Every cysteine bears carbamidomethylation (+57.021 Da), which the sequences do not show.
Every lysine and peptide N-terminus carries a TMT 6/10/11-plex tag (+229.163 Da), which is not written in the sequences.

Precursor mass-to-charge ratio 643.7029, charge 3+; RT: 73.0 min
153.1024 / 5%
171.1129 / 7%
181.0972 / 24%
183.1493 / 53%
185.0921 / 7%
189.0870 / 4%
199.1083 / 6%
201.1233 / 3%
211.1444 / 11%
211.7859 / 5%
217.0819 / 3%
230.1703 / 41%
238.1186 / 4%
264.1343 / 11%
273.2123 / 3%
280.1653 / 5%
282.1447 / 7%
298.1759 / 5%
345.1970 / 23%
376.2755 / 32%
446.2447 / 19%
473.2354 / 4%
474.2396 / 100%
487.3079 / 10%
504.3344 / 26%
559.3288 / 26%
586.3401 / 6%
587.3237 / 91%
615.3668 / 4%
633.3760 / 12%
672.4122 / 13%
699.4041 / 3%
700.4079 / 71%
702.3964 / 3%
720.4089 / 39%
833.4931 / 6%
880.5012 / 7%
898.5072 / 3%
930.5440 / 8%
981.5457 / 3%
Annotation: 376.2755 y1 +K; 504.3344 y2 +Q; 633.3760 y3 +E; 720.4089 y4 +S; 833.4931 y5 +I; 930.5440 y6 +P; 345.1970 b1 +D; 474.2396 b2 +E; 587.3237 b3 +I; 700.4079 b4 +L; 898.5072 b6 +PT; 487.3079 y2-NH3; 615.3668 y3-H2O; 702.3964 y4-H2O; 880.5012 b6-H2O; 981.5457 b7-H2O; 446.2447 a2; 559.3288 a3; 672.4122 a4; 171.1129 internal-PT-CO; 181.0972 internal-PT-H2O; 183.1493 internal-LP-CO; 189.0870 internal-SE-CO; 199.1083 internal-PT; 201.1233 internal-IS; 211.1444 internal-LP; 217.0819 internal-SE; 280.1653 internal-PIS-H2O; 298.1759 internal-PIS; 230.1703 intact tag
Match: DEILPTTPISEQK
Match probability: 0.99
PTMs: only the fixed ones
Theoretical neutral mass: 1928.0872 Da
Error: -0.2 ppm
Share of listed intensity explained: 92%
Cleavages seen: 11 of 12
Protein match: Small ribosomal subunit protein uS3 (RPS3, P23396)
Location: 215-227
Order not shown by the fragments: P5-T6

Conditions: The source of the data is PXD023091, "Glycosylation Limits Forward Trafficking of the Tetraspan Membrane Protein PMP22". The sample under study is from Homo sapiens. Sample conditions: strain: HEK293; material: cell lysate; treatment: anti-myc co-immunoprecipitation (PMP22 bait); extract: anti-myc immunoprecipitate; method: TMT 6-plex, MudPIT LC-MS/MS. The proteins underwent trypsin digestion. Acquired with HCD fragmentation.